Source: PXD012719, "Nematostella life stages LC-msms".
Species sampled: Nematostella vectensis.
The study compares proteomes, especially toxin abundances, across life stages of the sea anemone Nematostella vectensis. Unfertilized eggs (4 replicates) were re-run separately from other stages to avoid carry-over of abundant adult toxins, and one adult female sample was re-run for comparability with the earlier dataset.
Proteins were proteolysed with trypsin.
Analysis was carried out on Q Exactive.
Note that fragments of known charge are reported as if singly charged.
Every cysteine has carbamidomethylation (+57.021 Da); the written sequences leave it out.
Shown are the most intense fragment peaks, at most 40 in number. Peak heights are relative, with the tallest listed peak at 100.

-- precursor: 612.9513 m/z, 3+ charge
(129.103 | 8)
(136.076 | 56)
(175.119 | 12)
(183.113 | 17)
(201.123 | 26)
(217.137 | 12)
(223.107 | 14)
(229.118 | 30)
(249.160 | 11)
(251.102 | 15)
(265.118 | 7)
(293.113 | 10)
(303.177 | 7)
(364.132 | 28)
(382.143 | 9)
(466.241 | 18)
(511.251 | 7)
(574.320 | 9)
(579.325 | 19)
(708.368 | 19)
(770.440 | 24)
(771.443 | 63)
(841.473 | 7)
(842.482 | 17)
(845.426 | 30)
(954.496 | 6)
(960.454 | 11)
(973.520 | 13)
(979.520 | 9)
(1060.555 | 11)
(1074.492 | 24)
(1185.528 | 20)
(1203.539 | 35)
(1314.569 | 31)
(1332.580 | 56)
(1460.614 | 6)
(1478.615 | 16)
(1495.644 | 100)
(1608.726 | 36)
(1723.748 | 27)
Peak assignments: [(175.119, "y1"), (303.177, "y2"), (466.241, "y3"), (579.325, "y4"), (708.368, "y5"), (845.426, "y6"), (960.454, "y7"), (1074.492, "y8"), (1203.539, "y9"), (1332.580, "y10"), (1495.644, "y11"), (1608.726, "y12"), (1723.748, "y13"), (229.118, "b2"), (1185.528, "y9-H2O"), (1314.569, "y10-H2O"), (1478.615, "y11-NH3"), (201.123, "a2"), (265.118, "internal-YE-CO"), (293.113, "internal-YE"), (136.076, "imm Y")]
Match: LDIYEENDHELYQR [secure]
Modified residues: none
Theoretical neutral mass: 1835.8326 Da
Mass error: -0.3 ppm
Explained intensity: 67%
Bonds covered: 13 of 13
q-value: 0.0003
Precursor neutral mass: 1835.832 Da
Residues whose order the peaks leave open: none